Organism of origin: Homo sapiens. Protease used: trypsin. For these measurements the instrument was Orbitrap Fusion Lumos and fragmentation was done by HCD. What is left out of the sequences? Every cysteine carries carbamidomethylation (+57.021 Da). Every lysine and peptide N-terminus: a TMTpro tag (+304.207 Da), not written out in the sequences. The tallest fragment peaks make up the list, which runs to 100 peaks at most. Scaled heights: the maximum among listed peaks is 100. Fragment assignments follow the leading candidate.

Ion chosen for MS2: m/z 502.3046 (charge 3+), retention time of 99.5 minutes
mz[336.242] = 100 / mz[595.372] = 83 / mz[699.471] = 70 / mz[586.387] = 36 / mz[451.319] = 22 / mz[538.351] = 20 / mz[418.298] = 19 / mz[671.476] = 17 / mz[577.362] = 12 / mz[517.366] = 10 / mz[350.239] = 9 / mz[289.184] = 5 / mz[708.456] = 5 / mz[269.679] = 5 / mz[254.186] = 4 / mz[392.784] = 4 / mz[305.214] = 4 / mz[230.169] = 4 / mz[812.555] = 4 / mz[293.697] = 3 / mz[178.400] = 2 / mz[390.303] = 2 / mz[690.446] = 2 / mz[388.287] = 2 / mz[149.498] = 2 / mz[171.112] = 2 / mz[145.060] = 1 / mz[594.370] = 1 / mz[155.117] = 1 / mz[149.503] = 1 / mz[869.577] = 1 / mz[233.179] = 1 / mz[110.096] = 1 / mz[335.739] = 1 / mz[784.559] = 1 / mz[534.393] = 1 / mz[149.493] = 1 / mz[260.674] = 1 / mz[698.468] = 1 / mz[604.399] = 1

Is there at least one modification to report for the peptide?
Modified: yes (phosphorylation on S3).

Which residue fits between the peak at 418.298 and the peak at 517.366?
The match is valine (V): gap 99.068, residue mass 99.068.

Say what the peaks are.
145.060: int. GS, 171.112: int. IG, 260.674: y2-H2O++, 269.679: y2++, 289.184: y3-H2O++, 305.214: cleaved tag, 390.303: a1, 418.298: b1, 451.319: y1, 517.366: b2, 538.351: y2, 577.362: y3-H2O, 586.387: b3-H3PO4, 595.372: y3, 690.446: y4-H2O, 699.471: b4-H3PO4, 708.456: y4, 812.555: b5-H3PO4, 869.577: b6-H3PO4

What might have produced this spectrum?
LVS(ph)LIGSK
Confidence: 0.99

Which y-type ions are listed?
y1, y2, y3 and y4.

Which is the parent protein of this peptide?
Proteasome subunit alpha type-1 (PSMA1, P25786), residues 108 to 115.

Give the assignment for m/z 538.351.
m/z: 538.351 | Ion: y2 | Description: the last 2 residues (SK), charge 1+